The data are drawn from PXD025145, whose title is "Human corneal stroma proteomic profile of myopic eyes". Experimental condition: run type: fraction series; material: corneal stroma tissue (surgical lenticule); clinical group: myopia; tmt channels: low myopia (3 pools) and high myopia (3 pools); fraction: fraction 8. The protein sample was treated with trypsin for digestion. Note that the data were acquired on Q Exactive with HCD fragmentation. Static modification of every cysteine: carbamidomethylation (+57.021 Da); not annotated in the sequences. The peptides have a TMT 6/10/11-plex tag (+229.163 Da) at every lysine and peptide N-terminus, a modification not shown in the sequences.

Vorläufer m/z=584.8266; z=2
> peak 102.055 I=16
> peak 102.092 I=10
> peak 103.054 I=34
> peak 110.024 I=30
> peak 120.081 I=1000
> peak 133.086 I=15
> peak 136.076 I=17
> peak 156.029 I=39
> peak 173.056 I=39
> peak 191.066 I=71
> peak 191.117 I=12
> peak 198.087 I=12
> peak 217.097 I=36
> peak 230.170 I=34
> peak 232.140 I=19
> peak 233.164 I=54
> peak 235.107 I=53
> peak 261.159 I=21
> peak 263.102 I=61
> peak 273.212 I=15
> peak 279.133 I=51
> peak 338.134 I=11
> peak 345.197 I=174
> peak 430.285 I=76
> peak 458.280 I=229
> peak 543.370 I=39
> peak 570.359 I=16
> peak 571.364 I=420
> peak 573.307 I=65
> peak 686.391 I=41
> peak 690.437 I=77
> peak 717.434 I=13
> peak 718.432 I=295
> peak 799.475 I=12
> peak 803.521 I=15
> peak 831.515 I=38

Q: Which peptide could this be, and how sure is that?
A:
#1 DILFLFDG: 99%

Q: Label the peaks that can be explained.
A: 120.081 is Imm-F, 571.364 is b3, 718.432 is b4, 458.280 is b2, 345.197 is b1, 690.437 is a4, 430.285 is a2, 191.066 is y2, 263.102 is internal FD, 233.164 is internal LF-CO, 235.107 is internal FD-CO, 173.056 is y2-H2O, 543.370 is a3, 831.515 is b5, 230.170 is tag ion, 261.159 is internal LF, 803.521 is a5, 338.134 is y3

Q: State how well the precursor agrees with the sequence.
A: Taking 584.8262 as the calculated m/z, the error equals +0.7 ppm.

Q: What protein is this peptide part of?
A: Collagen alpha-3(VI) chain (COL6A3, P12111), residues 837 to 844.

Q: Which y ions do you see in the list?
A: y2 and y3.